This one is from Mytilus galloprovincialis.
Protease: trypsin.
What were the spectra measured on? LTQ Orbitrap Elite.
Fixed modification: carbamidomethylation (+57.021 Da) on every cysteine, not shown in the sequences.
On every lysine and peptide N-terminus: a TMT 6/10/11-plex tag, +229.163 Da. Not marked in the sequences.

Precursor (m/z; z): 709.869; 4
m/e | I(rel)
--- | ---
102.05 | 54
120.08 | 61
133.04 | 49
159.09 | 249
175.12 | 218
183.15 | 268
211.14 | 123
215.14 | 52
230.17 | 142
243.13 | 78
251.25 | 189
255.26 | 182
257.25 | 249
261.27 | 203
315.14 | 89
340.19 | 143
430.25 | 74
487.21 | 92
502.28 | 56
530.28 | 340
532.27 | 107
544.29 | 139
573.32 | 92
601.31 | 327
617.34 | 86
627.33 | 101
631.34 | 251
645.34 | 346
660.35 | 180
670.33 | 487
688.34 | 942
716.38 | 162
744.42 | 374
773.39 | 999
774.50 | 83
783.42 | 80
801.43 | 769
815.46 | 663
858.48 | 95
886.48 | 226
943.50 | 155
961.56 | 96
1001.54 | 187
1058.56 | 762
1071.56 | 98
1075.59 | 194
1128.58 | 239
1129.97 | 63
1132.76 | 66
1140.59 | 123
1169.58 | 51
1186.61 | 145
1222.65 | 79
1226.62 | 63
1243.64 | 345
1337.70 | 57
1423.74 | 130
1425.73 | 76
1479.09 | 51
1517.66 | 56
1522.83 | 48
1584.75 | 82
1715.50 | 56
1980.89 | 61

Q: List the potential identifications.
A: GNEASLPLELCSNFDADEIKR - very high, 99%

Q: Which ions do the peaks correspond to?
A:
102.05  imm. E
120.08  imm. F
133.04  imm. C(cam)
175.12  y1
230.17  cleaved tag
340.19  internal-PLE
502.28  a3
530.28  b3
573.32  a4
601.31  b4
660.35  y9-NH3++
670.33  b5-H2O
688.34  b5
774.50  y4
783.42  b6-H2O
801.43  b6
1058.56  y7-NH3
1075.59  y7
1140.59  b9
1222.65  y8
1423.74  y10
Likely co-fragmented peptide: AENTAGLGQGWAIVEVER [z=3] - b2 430.25, y4 532.27, b3 544.29, y5 631.34, b4 645.34, b5 716.38, y6 744.42, b6 773.39, y7 815.46, b7 886.48, b8 943.50, y8 1001.54, b9 1071.56, b10 1128.58, y11 1243.64